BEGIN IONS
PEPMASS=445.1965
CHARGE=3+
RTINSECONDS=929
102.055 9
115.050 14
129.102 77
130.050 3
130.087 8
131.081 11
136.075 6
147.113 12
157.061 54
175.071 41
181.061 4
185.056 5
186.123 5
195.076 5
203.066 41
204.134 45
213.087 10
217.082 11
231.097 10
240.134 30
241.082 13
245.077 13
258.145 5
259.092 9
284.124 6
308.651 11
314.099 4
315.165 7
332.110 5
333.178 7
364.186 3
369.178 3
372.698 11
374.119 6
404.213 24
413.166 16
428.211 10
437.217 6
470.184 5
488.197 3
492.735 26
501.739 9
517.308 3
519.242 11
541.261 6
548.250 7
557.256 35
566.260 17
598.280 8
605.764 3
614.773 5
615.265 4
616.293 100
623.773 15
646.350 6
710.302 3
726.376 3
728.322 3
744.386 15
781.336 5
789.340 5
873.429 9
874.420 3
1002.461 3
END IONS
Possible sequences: {"SDEEEKPDAEGK": "99%"}
Formula: C53H84N14O26
Backbone bonds with an ion: 11 of 11
Observed mass: 1332.568 Da
Order not shown by the fragments: none
Peak identities: 616.293 -> y6, 129.102 -> y1-H2O, 204.134 -> y2, 175.071 -> a2, 203.066 -> b2, 557.256 -> y10-H2O²⁺, 240.134 -> int. EK-H2O, 492.735 -> y9-H2O²⁺, 404.213 -> y4, 566.260 -> y10²⁺, 413.166 -> int. PDAE, 623.773 -> y11²⁺, 744.386 -> y7, 245.077 -> int. DE, 241.082 -> int. EE-H2O, 147.113 -> y1, 372.698 -> y7²⁺, 217.082 -> int. DE-CO, 519.242 -> y5, 308.651 -> y6²⁺, 231.097 -> int. EE-CO, 213.087 -> int. PD, 428.211 -> y8-H2O²⁺, 873.429 -> y8, 102.055 -> imm. E, 259.092 -> int. EE, 501.739 -> y9²⁺, 598.280 -> y6-H2O, 130.087 -> y1-NH3, 315.165 -> y3-H2O, 333.178 -> y3, 437.217 -> y8²⁺, 284.124 -> int. PDA, 374.119 -> int. DEE, 258.145 -> int. EK, 186.123 -> y2-H2O, 332.110 -> b3, 614.773 -> y11-H2O²⁺, 185.056 -> b2-H2O, 470.184 -> int. PDAEG, 615.265 -> y11-NH3²⁺, 314.099 -> b3-H2O, 364.186 -> y7-NH3²⁺, 726.376 -> y7-H2O

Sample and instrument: Sample details: run type: standard. Fragmentation technique: HCD. The peptides are synthetic standards.